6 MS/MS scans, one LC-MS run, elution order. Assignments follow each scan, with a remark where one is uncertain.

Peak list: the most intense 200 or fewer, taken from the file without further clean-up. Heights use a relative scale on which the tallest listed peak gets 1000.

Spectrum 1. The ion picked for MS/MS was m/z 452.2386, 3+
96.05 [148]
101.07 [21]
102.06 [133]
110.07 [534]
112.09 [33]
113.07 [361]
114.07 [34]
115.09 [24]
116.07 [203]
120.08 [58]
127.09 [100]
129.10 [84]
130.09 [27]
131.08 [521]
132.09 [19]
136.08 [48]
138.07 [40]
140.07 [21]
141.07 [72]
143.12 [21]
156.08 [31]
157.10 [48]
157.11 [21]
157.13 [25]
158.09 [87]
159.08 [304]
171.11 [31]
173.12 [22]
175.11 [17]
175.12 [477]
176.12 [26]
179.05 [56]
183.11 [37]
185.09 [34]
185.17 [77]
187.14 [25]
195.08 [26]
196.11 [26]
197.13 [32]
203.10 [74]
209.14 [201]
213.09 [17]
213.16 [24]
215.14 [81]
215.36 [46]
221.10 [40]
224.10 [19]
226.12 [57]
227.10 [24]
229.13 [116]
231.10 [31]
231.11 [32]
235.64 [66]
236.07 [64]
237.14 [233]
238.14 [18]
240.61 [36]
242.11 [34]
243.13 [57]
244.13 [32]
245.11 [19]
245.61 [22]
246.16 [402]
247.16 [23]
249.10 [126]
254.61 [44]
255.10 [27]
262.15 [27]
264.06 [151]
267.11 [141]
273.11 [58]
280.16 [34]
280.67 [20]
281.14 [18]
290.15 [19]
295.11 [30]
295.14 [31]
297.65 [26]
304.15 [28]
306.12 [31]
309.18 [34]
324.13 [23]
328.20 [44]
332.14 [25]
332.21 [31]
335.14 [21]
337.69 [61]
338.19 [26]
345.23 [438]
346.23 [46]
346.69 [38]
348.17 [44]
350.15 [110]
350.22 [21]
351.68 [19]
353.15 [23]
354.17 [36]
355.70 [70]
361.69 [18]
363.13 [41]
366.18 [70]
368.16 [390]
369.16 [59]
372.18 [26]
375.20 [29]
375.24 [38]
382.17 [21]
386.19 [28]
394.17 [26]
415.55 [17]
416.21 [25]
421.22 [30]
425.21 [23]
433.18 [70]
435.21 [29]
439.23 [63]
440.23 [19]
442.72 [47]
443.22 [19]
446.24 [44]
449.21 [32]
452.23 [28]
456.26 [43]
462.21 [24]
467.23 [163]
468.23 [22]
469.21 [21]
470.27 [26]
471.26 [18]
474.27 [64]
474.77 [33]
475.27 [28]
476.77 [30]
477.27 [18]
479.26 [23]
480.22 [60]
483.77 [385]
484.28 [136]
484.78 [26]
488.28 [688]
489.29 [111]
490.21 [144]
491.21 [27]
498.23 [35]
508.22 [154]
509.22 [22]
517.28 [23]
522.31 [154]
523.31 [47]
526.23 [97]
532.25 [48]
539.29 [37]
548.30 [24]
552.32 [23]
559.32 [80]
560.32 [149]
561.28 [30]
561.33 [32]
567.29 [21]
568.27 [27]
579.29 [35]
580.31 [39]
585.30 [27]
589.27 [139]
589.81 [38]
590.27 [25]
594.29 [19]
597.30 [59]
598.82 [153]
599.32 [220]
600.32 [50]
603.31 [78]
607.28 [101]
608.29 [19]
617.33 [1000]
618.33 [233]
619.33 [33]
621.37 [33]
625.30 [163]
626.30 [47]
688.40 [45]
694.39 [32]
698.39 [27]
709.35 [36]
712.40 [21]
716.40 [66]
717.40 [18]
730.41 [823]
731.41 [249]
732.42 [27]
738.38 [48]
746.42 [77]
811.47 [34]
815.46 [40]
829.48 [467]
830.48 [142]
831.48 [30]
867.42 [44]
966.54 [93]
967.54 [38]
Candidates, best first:
- GTTEHVIEE(+14.02)VAR (likely)
- GTTEHVIE(+14.02)EVAR (long shot)
Localization is not certain.
Labelled peaks for the first candidate: 617.33 [y_5+], 730.41 [y_6+], 488.28 [y_4+], 110.07 [imm H], 131.08 [a_2+], 175.12 [y_1+], 829.48 [y_7+], 345.23 [y_3+], 246.16 [y_2+], 368.16 [internal TEH], 483.77 [y_8++], 159.08 [b_2+], 731.41 [y_6+ M+1], 618.33 [y_5+ M+1], 237.14 [internal HV], 599.32 [y_5-H2O+], 209.14 [internal HV-CO], 625.30 [b_6+], 467.23 [internal TEHV], 508.22 [b_5-H2O+], 598.82 [y_10++], 830.48 [y_7+ M+1], 267.11 [internal EH], 484.28 [y_8++ M+1], 102.06 [imm E], 249.10 [internal EH-H2O], 229.13 [y_2-NH3+], 489.29 [y_4+ M+1], 350.15 [internal TEH-H2O], 607.28 [b_6-H2O+], 526.23 [b_5+], 966.54 [y_8+], 158.09 [y_1-NH3+], 215.14 [internal IE-CO], 185.17 [internal VI-CO], 203.10 [internal TT], 141.07 [b_2-H2O+], 366.18 [internal EHV], 235.64 [y_4-H2O++], 369.16 [internal TEH M+1], 597.30 [a_6+], 273.11 [internal EE(+14.02)], 243.13 [internal IE], 600.32 [y_5-H2O+ M+1], 738.38 [b_7+], 626.30 [b_6+ M+1], 346.23 [y_3+ M+1], 328.20 [y_3-NH3+], 348.17 [internal EHV-H2O], 446.24 [precursor-H2O+++], 254.61 [b_5-H2O++], 867.42 [b_8+], 967.54 [y_8+ M+1], 589.81 [y_10-H2O++], 539.29 [y_9-H2O++], 354.17 [internal EE(+14.02)V-H2O], 498.23 [a_5+], 242.11 [b_3-H2O+], 185.09 [internal TT-H2O], 811.47 [y_7-H2O+], 112.09 [imm R-NH3], 619.33 [y_5+ M+2], 231.10 [internal TE], 171.11 [internal VA], 831.48 [y_7+ M+2], 386.19 [internal IEE(+14.02)], 304.15 [b_6-H2O++], 255.10 [internal EE(+14.02)-H2O], 732.42 [y_6+ M+2], 484.78 [y_8++ M+2], 470.27 [y_4-H2O+], 372.18 [internal EE(+14.02)V], 176.12 [y_1+ M+1], 213.16 [internal VI], 548.30 [y_9++], 425.21 [b_8-H2O++], 247.16 [y_2+ M+1], 479.26 [internal EHVI], 468.23 [internal TEHV M+1], 173.12 [y_3++], 509.22 [b_5-H2O+ M+1], 157.11 [y_1-H2O+], 350.22 [internal HVI], 469.21 [internal TTEH], 712.40 [y_6-H2O+], 143.12 [internal VA-CO], 245.11 [internal EE(+14.02)-CO], 132.09 [a_2+ M+1], 608.29 [b_6-H2O+ M+1], 443.22 [internal EE(+14.02)VA], 238.14 [internal HV M+1], 471.26 [y_4-NH3+], 213.09 [internal TE-H2O], 175.11 [internal TT-CO]

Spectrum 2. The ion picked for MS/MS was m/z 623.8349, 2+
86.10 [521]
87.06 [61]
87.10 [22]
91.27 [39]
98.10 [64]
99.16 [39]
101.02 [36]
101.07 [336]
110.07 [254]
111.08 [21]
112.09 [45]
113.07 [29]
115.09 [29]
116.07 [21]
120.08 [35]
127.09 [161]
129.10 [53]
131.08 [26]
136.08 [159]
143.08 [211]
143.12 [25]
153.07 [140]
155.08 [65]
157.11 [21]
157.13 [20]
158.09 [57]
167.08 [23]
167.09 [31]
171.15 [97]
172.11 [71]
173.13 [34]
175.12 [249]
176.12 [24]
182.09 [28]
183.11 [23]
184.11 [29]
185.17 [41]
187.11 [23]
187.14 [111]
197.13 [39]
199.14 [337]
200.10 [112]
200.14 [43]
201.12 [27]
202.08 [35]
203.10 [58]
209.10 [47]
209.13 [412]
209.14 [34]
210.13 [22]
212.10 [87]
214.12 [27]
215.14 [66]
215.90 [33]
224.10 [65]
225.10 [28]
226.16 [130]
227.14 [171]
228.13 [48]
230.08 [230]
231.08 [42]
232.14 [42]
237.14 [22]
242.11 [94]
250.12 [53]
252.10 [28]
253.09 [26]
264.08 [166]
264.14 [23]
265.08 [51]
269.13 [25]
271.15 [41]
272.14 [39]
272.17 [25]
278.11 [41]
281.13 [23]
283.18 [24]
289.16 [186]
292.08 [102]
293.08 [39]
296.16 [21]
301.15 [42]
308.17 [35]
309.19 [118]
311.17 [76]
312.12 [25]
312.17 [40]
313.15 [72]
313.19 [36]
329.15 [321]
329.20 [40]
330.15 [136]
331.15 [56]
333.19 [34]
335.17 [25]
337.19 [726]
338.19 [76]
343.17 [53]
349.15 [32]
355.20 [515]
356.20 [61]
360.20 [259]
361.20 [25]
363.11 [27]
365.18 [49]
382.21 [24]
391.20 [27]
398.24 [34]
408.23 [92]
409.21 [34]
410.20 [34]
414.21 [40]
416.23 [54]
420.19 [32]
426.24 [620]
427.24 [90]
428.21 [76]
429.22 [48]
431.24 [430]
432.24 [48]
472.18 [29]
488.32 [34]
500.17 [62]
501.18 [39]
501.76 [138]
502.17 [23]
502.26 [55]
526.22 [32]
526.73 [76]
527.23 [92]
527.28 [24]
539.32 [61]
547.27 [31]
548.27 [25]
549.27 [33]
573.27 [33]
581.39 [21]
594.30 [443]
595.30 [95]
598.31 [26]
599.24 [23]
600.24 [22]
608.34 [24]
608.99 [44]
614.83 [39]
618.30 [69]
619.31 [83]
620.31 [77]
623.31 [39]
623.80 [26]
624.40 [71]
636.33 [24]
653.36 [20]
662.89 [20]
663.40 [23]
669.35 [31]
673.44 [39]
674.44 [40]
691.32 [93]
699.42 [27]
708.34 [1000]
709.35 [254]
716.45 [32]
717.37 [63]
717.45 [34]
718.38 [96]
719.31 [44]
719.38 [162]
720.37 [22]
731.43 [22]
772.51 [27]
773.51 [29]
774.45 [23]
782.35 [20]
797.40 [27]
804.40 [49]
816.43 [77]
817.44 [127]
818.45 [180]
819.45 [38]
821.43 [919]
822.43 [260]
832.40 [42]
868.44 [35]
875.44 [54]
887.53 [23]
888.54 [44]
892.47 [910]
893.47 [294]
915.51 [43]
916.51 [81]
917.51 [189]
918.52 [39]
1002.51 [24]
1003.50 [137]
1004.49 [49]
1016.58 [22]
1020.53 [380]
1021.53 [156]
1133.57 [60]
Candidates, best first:
- NDVVVVAMSPGR as its M+3 isotope (very likely)
Labelled peaks: 329.15 [b_3+], 175.12 [y_1+], 230.08 [b_2+], 917.51 [y_9+ M+2], 719.38 [y_7+ M+2], 330.15 [b_3+ M+1], 718.38 [y_7+ M+1], 619.31 [y_6+ M+1], 916.51 [y_9+ M+1], 428.21 [b_4+], 618.30 [y_6+], 717.37 [y_7+], 87.06 [a_1+], 158.09 [y_1-NH3+], 331.15 [b_3+ M+2], 416.23 [y_4+], 112.09 [imm R-NH3], 915.51 [y_9+], 231.08 [b_2+ M+1], 301.15 [a_3+], 232.14 [y_2+], 312.17 [y_3-NH3+], 329.20 [y_3+], 918.52 [y_9+ M+3], 202.08 [a_2+], 410.20 [b_4-H2O+], 549.27 [y_5+ M+2], 547.27 [y_5+], 548.27 [y_5+ M+1], 312.12 [b_3-NH3+], 176.12 [y_1+ M+1], 608.34 [b_6-H2O+], 527.28 [b_5+], 720.37 [y_7+ M+3], 157.11 [y_1-H2O+]

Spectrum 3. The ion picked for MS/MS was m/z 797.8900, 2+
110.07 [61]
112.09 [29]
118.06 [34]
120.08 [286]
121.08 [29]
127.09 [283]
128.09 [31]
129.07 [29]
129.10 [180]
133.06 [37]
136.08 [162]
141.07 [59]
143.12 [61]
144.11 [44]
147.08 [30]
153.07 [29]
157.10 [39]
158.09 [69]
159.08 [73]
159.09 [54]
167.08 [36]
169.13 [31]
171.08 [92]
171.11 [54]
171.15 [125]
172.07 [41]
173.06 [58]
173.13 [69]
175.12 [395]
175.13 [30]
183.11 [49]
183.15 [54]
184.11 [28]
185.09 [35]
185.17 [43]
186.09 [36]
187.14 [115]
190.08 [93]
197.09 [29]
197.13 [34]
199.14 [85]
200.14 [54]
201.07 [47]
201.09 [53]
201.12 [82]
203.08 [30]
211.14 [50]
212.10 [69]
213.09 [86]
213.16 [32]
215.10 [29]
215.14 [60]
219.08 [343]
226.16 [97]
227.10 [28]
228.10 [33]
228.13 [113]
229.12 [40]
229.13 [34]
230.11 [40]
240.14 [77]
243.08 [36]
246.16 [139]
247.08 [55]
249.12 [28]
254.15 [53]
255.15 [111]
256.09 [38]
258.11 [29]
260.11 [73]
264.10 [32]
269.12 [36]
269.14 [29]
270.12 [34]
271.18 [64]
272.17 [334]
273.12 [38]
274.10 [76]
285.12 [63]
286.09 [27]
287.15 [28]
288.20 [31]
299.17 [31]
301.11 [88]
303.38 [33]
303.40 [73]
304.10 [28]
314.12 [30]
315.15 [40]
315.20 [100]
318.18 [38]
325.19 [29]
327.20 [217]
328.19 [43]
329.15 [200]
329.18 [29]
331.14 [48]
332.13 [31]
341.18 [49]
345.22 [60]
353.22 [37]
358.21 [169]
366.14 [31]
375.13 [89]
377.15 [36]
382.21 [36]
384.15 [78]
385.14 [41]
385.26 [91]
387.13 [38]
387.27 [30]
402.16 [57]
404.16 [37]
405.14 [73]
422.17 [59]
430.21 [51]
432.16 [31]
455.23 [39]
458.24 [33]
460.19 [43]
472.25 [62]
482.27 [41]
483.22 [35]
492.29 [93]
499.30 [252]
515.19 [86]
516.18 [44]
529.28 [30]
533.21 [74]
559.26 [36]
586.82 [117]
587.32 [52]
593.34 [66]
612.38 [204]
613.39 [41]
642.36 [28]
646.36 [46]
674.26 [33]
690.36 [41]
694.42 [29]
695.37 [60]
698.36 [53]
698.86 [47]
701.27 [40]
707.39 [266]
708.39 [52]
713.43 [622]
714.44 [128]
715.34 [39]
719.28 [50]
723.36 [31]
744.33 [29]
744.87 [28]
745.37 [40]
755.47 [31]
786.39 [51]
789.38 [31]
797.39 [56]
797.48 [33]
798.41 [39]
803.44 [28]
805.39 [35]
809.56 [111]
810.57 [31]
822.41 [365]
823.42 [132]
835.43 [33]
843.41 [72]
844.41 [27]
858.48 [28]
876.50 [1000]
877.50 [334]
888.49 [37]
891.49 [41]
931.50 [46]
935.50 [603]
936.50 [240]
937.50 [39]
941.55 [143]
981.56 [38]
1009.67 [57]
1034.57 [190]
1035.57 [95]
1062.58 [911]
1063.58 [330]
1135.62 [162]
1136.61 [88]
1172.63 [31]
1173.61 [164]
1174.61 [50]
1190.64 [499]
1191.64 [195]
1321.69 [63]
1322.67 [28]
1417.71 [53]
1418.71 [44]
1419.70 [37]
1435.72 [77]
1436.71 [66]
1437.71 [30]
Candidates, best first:
- TGN(+0.98)MQWYTINLPR (likely)
- TGN(+0.98)MQWYTLNLPR (long shot)
Mass alone cannot separate the I and L versions.
Labelled peaks for the first candidate: 876.50 [y_7+], 1062.58 [y_8+], 713.43 [y_6+], 1190.64 [y_9+], 175.12 [y_1+], 219.08 [internal N(+0.98)M-CO], 877.50 [y_7+ M+1], 272.17 [y_2+], 1063.58 [y_8+ M+1], 499.30 [y_4+], 612.38 [y_5+], 1191.64 [y_9+ M+1], 1173.61 [y_9-NH3+], 136.08 [imm Y], 714.44 [y_6+ M+1], 586.82 [y_9-H2O++], 187.14 [internal TI-CO], 228.13 [internal IN], 255.15 [y_2-NH3+], 385.26 [y_3+], 375.13 [internal N(+0.98)MQ], 515.19 [b_5-H2O+], 274.10 [b_3+], 533.21 [b_5+], 260.11 [internal MQ], 405.14 [b_4+], 159.08 [b_2+], 158.09 [y_1-NH3+], 1321.69 [y_10+], 215.14 [internal TI], 141.07 [b_2-H2O+], 173.06 [internal GN(+0.98)], 247.08 [internal N(+0.98)M], 183.15 [internal LP-CO], 200.14 [internal IN-CO], 159.09 [imm W], 587.32 [y_9-H2O++ M+1], 1174.61 [y_9-NH3+ M+1], 211.14 [internal LP], 719.28 [b_6+], 516.18 [b_5-NH3+], 482.27 [y_4-NH3+], 613.39 [y_5+ M+1], 315.15 [internal QW], 701.27 [b_6-H2O+], 387.13 [b_4-H2O+], 256.09 [b_3-H2O+], 377.15 [a_4+], 197.13 [internal TI-H2O], 432.16 [internal GN(+0.98)MQ], 1172.63 [y_9-H2O+], 789.38 [precursor-NH3++], 112.09 [imm R-NH3], 325.19 [internal NLP], 329.18 [internal TIN], 304.10 [internal GN(+0.98)M], 287.15 [internal QW-CO], 858.48 [y_7-H2O+]

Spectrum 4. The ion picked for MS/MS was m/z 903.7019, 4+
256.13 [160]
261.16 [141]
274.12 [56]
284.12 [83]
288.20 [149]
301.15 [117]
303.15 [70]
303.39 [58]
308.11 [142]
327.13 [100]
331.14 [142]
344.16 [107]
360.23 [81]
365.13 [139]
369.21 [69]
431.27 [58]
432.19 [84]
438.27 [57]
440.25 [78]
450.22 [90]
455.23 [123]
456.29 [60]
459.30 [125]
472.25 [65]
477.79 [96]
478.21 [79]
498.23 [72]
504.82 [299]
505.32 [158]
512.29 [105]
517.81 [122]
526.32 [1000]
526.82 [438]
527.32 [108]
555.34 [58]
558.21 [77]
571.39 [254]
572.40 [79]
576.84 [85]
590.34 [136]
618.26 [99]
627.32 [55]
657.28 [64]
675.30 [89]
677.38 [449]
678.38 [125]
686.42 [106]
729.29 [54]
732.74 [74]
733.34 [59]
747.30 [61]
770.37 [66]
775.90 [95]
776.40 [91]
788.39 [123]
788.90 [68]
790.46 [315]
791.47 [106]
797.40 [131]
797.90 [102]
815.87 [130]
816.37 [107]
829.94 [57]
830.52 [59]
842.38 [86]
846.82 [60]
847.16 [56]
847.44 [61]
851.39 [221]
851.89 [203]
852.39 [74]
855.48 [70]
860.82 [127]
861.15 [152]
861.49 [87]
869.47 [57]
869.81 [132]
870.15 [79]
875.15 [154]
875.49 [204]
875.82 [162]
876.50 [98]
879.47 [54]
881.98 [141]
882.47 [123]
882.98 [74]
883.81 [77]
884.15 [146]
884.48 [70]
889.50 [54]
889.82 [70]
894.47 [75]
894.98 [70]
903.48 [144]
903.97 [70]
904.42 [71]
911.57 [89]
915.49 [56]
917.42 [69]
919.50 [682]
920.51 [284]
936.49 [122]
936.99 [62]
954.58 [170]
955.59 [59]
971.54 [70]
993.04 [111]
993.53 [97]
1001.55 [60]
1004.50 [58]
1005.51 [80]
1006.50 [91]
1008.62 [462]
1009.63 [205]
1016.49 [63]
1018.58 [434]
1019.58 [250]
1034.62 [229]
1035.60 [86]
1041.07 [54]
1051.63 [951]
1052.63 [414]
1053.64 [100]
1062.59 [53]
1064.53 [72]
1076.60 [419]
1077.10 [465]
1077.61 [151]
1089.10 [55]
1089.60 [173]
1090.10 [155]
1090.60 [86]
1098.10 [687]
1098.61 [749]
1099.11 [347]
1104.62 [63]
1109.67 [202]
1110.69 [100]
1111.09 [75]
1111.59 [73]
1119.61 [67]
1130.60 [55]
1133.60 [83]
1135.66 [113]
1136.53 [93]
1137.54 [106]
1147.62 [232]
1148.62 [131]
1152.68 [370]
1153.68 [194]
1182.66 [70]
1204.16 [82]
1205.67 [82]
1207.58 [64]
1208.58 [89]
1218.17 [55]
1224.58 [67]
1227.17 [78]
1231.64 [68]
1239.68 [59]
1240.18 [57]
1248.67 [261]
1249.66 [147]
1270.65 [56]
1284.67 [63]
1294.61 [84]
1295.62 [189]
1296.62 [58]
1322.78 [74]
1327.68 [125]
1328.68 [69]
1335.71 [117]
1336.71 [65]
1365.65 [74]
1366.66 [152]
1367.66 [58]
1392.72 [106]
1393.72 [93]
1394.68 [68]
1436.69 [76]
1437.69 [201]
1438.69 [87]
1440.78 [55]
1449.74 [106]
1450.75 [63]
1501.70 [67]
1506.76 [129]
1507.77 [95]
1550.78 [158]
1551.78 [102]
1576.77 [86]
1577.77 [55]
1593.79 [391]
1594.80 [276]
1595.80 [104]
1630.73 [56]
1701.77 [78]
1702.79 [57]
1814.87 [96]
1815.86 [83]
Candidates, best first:
- FC(+57.02)GIC(+57.02)PIAHATSSVEAIEDAC(+57.02)GITPPK(+43.01)DGLLLR (toss-up)
Labelled peaks: 526.32 [y_9++], 1051.63 [y_9+], 526.82 [y_9++ M+1], 1052.63 [y_9+ M+1], 1152.68 [y_10+], 571.39 [y_5+], 851.39 [b_16++], 851.89 [b_16++ M+1], 1153.68 [y_10+ M+1], 954.58 [y_8+], 288.20 [y_2+], 331.14 [internal C(+57.02)GI], 308.11 [b_2+], 365.13 [b_3+], 815.87 [b_15++], 517.81 [y_9-NH3++], 1135.66 [y_10-NH3+], 527.32 [y_9++ M+2], 816.37 [b_15++ M+1], 344.16 [internal K(+43.01)DG], 686.42 [y_6+], 1053.64 [y_9+ M+2], 1814.87 [b_17+], 477.79 [y_8++], 450.22 [a_4+], 842.38 [b_16-H2O++], 576.84 [y_10++], 432.19 [internal C(+57.02)GIT], 1815.86 [b_17+ M+1], 572.40 [y_5+ M+1], 478.21 [b_4+], 1701.77 [b_16+], 852.39 [b_16++ M+2], 1322.78 [y_12+], 369.21 [internal GITP], 1501.70 [b_14+], 955.59 [y_8+ M+1], 1702.79 [b_16+ M+1], 1630.73 [b_15+]

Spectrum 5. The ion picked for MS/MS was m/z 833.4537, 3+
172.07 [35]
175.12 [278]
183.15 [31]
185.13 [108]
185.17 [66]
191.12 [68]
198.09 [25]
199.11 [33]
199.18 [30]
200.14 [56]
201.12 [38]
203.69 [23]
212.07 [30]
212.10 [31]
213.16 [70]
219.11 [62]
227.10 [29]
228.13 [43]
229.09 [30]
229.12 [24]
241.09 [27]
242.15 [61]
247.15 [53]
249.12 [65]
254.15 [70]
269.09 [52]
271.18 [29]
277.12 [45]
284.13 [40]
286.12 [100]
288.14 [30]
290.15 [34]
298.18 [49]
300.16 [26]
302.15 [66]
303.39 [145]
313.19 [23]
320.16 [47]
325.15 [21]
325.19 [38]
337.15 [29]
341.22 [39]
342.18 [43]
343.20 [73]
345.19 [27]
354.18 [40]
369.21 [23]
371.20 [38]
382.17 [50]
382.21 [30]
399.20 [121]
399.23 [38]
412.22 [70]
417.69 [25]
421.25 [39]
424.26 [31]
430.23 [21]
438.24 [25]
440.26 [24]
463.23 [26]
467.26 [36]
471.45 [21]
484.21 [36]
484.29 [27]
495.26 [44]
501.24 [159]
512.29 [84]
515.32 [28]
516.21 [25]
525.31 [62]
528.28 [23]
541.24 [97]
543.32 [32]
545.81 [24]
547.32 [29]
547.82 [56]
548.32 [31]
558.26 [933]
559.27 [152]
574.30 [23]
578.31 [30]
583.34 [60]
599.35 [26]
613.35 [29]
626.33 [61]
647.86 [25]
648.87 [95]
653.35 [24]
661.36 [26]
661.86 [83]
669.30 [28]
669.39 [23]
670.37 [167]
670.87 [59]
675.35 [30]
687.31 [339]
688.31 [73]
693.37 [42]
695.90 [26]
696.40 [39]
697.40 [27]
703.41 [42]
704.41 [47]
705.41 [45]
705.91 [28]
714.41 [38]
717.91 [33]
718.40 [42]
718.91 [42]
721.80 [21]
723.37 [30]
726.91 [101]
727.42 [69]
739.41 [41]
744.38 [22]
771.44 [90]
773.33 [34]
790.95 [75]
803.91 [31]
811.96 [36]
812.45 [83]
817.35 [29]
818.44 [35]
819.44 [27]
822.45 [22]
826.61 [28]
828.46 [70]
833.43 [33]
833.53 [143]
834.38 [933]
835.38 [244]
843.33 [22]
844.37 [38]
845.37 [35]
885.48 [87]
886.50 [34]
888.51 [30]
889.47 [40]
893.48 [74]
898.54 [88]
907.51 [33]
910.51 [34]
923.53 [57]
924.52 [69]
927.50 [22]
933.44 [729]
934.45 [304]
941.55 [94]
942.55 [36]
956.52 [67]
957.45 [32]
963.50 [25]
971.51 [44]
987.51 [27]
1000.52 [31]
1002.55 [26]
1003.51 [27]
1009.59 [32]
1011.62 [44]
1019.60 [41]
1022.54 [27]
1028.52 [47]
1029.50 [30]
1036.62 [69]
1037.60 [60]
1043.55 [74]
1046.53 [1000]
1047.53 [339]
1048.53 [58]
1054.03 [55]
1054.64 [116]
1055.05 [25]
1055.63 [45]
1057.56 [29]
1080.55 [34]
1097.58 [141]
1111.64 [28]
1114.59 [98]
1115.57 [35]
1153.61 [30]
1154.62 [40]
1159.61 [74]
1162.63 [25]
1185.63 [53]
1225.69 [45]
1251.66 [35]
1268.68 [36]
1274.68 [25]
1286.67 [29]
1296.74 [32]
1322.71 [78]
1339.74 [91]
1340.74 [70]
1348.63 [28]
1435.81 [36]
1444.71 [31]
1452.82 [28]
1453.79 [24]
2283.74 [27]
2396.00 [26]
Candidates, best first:
- ALGTSLK(+43.01)NILGNNILVFEGPNDR (very likely)
Labelled peaks: 1046.53 [y_9+], 558.26 [y_5+], 933.44 [y_8+], 687.31 [y_6+], 1047.53 [y_9+ M+1], 934.45 [y_8+ M+1], 175.12 [y_1+], 670.37 [b_13++], 501.24 [y_4+], 559.27 [y_5+ M+1], 399.20 [internal LGNN], 1054.64 [b_10+], 185.13 [b_2+], 726.91 [b_14++], 286.12 [internal GNN], 541.24 [y_5-NH3+], 941.55 [b_9+], 1339.74 [b_13+], 661.86 [b_13-NH3++], 1322.71 [b_13-NH3+], 1159.61 [y_10+], 343.20 [b_4+], 688.31 [y_6+ M+1], 1340.74 [b_13+ M+1], 213.16 [internal LV], 828.46 [b_8+], 412.22 [b_5-H2O+], 924.52 [b_9-NH3+], 727.42 [b_14++ M+1], 1036.62 [b_10-H2O+], 185.17 [internal LV-CO], 249.12 [internal FE-CO], 525.31 [b_6-H2O+], 242.15 [b_3+], 1037.60 [b_10-NH3+], 670.87 [b_13++ M+1], 1048.53 [y_9+ M+2], 923.53 [b_9-H2O+], 200.14 [internal NI-CO], 247.15 [internal VF], 1028.52 [y_9-H2O+], 1225.69 [b_12+], 277.12 [internal FE], 228.13 [internal NI], 342.18 [internal NNI], 718.40 [b_14-NH3++], 718.91 [b_14-NH3++ M+1], 284.13 [internal EGP], 341.22 [internal NIL], 696.40 [b_7-H2O+], 399.23 [internal LK(+43.01)N], 325.19 [b_4-H2O+], 201.12 [internal SL], 714.41 [b_7+], 942.55 [b_9+ M+1], 484.21 [y_4-NH3+], 1435.81 [b_14-NH3+], 172.07 [internal GN], 290.15 [y_2+], 717.91 [b_14-H2O++], 543.32 [b_6+], 212.10 [internal PN], 1444.71 [y_13+], 1029.50 [y_9-NH3+], 229.09 [internal NN], 1153.61 [b_22-H2O++], 613.35 [b_12++], 547.32 [b_11-H2O++], 817.35 [y_7-NH3+], 1452.82 [b_14+], 515.32 [a_6+], 1111.64 [b_11+], 669.30 [y_6-H2O+], 697.40 [b_7-NH3+], 661.36 [b_13-H2O++], 417.69 [y_7++], 430.23 [b_5+]

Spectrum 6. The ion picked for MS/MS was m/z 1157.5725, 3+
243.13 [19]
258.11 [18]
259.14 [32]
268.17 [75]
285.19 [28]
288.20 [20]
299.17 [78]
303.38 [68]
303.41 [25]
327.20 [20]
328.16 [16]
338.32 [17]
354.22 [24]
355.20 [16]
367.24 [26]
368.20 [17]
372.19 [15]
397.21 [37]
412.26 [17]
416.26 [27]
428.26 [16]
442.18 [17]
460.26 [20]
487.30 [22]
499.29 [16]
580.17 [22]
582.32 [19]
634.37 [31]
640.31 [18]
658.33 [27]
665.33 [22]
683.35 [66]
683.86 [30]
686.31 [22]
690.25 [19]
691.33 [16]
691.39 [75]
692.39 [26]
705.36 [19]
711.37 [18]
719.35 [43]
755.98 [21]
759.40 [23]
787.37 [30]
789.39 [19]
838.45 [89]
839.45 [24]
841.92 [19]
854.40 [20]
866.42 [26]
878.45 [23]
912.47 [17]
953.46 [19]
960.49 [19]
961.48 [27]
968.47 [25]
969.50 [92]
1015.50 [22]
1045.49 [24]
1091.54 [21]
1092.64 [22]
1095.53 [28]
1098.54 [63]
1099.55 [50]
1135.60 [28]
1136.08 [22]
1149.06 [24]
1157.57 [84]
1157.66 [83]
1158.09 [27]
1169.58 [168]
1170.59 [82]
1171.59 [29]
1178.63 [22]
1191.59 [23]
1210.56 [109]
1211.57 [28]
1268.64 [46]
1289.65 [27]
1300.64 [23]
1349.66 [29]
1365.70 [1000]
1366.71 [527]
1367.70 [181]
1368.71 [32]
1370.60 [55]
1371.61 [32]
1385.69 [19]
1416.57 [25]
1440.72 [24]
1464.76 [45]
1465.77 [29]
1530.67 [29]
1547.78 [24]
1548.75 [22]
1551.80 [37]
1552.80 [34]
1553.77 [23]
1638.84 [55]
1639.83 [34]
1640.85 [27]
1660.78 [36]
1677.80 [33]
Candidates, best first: none found

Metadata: The sample is from Methanococcus maripaludis. The sample: strain: JJ (DSM 2067); genome: CP026606; material: cells; medium: McSe medium. Digestion: trypsin. The peptide ions were fragmented by HCD; the mass spectrometer was Q Exactive.